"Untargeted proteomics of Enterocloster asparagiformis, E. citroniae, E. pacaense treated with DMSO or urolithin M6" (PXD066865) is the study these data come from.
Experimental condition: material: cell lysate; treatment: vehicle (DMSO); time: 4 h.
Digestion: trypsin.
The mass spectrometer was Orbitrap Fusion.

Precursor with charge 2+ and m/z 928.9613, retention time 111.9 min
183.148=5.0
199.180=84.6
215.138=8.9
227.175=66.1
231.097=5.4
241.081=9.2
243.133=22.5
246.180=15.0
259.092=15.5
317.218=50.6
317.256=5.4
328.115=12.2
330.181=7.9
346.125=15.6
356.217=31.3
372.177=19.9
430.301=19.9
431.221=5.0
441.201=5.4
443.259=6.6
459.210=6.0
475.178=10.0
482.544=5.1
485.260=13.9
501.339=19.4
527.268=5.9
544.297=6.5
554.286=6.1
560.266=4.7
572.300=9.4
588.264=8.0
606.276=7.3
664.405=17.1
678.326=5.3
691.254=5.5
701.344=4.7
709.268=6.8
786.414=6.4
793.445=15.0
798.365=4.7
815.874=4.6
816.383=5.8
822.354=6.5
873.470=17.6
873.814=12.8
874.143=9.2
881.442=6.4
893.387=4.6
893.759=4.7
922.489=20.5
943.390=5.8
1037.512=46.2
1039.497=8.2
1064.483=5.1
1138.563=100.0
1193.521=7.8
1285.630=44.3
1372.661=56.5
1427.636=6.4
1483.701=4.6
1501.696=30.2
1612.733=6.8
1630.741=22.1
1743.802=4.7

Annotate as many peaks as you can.
199.180  a(2)+
215.138  internal LE-CO
227.175  b(2)+
231.097  internal EE-CO
241.081  internal EE-H2O
243.133  internal LE
246.180  y(2)+
259.092  internal EE
317.218  y(3)+
328.115  internal EES-H2O
346.125  internal EES
356.217  b(3)+
372.177  internal LEE
430.301  y(4)+
459.210  internal LEES
485.260  b(4)+
501.339  y(5)+
554.286  b(5)-H2O+
664.405  y(6)+
678.326  y(12)-NH3++
701.344  b(6)-H2O+
793.445  y(7)+
815.874  y(14)++
816.383  y(14)++ isotope
922.489  y(8)+
1037.512  y(9)+
1064.483  b(9)+
1138.563  y(10)+
1193.521  b(10)+
1285.630  y(11)+
1372.661  y(12)+
1427.636  b(12)+
1483.701  y(13)-H2O+
1501.696  y(13)+
1612.733  y(14)-H2O+
1630.741  y(14)+

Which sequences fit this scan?
1. ILEESFTDEEYAIAVK [confident, 99%]

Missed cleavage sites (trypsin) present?
None were missed.